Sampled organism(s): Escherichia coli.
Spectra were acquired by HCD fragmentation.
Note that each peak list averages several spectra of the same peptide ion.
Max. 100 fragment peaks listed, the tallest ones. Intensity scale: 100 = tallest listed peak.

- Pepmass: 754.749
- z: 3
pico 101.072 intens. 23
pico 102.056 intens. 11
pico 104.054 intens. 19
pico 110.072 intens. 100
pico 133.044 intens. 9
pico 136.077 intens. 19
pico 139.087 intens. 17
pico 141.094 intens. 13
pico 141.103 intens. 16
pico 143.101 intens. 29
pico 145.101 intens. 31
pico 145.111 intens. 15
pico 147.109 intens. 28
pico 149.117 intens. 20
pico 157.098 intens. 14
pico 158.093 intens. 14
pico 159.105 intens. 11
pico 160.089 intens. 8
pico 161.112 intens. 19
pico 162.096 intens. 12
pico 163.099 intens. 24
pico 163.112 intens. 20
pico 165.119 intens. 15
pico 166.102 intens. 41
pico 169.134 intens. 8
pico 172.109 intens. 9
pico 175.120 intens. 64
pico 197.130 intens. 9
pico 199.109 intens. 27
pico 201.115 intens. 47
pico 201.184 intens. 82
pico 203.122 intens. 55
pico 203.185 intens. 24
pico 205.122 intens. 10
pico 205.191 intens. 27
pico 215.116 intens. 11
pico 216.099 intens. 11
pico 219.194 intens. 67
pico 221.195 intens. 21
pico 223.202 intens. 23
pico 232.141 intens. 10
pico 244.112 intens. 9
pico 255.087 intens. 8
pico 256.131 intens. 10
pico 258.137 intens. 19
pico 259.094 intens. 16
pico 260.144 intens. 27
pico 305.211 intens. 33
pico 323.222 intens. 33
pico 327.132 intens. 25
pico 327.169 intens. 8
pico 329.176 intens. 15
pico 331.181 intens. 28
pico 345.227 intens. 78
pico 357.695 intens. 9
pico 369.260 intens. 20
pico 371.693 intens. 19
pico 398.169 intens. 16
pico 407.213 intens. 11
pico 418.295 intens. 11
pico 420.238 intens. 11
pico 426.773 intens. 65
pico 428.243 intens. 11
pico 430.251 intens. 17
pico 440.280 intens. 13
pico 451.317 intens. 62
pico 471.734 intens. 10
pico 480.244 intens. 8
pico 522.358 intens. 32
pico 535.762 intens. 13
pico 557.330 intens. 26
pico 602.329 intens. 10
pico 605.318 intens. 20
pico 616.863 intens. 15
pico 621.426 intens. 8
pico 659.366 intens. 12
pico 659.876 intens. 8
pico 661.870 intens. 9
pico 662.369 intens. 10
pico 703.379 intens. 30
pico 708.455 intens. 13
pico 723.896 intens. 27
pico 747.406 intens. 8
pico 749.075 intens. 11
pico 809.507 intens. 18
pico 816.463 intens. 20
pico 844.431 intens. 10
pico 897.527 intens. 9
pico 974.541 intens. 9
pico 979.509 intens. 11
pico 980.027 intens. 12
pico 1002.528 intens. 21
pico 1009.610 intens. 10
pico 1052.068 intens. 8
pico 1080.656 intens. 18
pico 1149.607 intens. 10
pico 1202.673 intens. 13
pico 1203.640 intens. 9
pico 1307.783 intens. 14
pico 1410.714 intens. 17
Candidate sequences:
1) (+304.21)-K(+304.21)DFNFGEITAADIGR [99%]
Theoretical neutral mass: 2261.2266 Da
Explained intensity: 24%
Backbone bonds with an ion: 11 of 14
From protein: Cytochrome c peroxidase Ccp (ccp, P37197)
Residues: 372-386
Taxon: Escherichia coli
Peak labels: immonium E (102.056), y1-NH3 (158.093), y1 (175.120), y2-NH3 (215.116), y2 (232.141), tag ion (305.211), y3 (345.227), b1²⁺ (369.260), b2²⁺ (426.773), b4²⁺ (557.330), y6 (602.329), b6²⁺ (659.366), b6²⁺ M+1 (659.876), y7 (703.379), b7²⁺ (723.896), p-NH3³⁺ (749.075), y8 (816.463), y10 (1002.528), y11 (1149.607), y13 (1410.714)